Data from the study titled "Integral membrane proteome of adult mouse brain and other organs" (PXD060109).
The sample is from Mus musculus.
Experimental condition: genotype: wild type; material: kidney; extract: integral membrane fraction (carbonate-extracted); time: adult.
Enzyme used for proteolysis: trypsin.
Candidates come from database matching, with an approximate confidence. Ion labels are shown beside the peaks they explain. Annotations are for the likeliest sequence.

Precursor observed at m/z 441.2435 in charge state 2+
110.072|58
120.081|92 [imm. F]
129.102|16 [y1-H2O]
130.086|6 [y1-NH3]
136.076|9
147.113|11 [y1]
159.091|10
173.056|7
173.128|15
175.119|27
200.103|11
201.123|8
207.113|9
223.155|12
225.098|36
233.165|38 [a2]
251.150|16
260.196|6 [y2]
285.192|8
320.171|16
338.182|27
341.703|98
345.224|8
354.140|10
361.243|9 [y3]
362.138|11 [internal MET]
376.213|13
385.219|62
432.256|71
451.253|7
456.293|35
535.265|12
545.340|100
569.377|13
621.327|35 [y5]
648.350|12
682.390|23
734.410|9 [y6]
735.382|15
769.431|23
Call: FIMETLK - 99%
Formula: C41H68N8O11S; Error: -0.4 ppm; Backbone bonds with an ion: 5 of 6; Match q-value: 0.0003; Protein's organism: Mus musculus; Measured neutral mass: 880.472 Da; Order not shown by the fragments: M3-E4